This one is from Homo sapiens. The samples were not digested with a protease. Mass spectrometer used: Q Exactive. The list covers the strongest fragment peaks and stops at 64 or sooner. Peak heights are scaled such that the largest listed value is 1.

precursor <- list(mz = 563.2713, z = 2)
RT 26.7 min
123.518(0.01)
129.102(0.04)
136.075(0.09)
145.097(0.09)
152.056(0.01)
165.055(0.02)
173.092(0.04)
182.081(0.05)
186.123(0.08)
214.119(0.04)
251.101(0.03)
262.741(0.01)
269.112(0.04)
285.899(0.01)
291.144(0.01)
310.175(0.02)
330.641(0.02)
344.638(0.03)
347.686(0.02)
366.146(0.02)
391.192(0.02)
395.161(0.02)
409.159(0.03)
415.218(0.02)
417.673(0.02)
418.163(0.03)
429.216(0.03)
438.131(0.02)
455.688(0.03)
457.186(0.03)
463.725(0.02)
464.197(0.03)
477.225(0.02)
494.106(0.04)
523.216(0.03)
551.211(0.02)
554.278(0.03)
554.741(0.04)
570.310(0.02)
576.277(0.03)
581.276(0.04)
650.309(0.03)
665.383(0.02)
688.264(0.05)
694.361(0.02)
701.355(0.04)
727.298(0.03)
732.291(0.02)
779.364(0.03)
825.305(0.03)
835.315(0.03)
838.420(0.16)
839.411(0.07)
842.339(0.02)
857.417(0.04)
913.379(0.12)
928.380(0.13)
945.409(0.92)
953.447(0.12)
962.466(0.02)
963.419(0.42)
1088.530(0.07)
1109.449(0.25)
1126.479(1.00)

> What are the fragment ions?
ion	m/z
immonium Y	136.08
a2	145.10
b2	173.09
y1	182.08
y2-H2O	251.10
y2	269.11
b5 2+	291.14
b6 2+	347.69
b7 2+	429.22
b8-H2O 2+	463.73
y7 2+	477.23
b5	581.28
b6	694.36
y5	701.36
y6	838.42
b7-H2O	839.41
b7	857.42
y7	953.45

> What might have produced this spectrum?
- TADHRIYSY (high)

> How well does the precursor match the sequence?
Calculation gives m/z 563.2698, hence an error of +2.6 ppm.